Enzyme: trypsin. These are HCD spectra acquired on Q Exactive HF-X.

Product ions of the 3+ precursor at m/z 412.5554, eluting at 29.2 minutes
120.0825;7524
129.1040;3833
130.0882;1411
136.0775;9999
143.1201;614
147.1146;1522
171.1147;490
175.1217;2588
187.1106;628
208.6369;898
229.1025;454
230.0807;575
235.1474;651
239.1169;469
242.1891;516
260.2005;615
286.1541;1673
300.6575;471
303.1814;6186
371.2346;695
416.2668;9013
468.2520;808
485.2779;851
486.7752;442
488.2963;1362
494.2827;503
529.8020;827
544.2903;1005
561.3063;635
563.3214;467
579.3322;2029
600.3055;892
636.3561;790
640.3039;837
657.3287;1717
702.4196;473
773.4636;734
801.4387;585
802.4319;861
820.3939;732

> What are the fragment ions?
175.1217,y1 +R
303.1814,y2 +Q
416.2668,y3 +I
208.6369,y3++
579.3322,y4 +Y
636.3561,y5 +G
242.1891,b2 +KL
371.2346,b3 +E
485.2779,b4 +N
600.3055,b5 +D
300.6575,b5++
657.3287,b6 +G
820.3939,b7 +Y
286.1541,y2-NH3
468.2520,b4-NH3
640.3039,b6-NH3
230.0807,internal ND
136.0775,immonium Y

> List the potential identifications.
#1 KLENDGYIQR (confidence 0.99)

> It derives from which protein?
MarR family transcriptional regulator (KII88_04670, A0AB35FZI1, Leuconostoc gelidum), residues 74 to 83; number of other genes with the same peptide: 1.

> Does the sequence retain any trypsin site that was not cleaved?
The enzyme failed to cut after K1, giving a count of 1.

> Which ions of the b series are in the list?
b2, b3, b4, b5, b6 and b7.

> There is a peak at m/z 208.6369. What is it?
The peak at m/z 208.6369 is y3++: the last 3 residues (IQR), charge 2+.